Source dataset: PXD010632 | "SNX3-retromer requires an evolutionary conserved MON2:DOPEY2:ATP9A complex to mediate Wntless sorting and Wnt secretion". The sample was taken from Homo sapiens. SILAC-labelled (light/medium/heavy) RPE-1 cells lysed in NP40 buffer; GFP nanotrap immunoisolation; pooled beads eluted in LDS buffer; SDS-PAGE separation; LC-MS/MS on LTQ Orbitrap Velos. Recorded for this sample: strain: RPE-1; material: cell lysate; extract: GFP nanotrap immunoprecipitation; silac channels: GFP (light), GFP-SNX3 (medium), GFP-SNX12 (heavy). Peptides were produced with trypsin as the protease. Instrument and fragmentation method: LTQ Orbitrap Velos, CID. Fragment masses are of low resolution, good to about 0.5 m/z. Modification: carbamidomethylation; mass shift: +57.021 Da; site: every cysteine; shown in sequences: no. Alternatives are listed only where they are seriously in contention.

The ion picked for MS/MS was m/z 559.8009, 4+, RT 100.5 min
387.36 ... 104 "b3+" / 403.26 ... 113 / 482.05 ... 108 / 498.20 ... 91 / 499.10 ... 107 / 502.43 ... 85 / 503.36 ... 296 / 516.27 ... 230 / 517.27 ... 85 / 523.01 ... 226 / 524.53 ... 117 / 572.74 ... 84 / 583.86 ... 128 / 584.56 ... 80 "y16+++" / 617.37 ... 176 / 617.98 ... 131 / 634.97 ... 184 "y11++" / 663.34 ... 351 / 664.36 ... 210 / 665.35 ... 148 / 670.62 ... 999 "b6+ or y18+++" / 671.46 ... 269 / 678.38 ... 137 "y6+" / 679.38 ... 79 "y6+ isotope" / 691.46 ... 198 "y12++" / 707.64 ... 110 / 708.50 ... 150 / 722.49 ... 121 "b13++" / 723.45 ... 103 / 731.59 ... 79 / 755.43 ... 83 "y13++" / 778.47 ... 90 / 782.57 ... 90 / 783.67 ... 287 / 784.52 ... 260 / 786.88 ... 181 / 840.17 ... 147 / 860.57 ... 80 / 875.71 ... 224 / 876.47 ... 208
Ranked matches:
* LLCVALGQLDR[Label:13C(6)15N(4)]PPDLAHDGR[Label:13C(6)15N(4)] - 99%
Chemical formula: C83[13C]12H158N22[15N]8O29S
Monoisotopic mass: 2235.1697 Da
Mass error: +2.1 ppm
Intensity explained: 29%
Cleavages seen: 7 of 19
Protein's organism: Homo sapiens
Residues the ladder does not order: L1-C3, A5-G7, D10-P13, L15-R20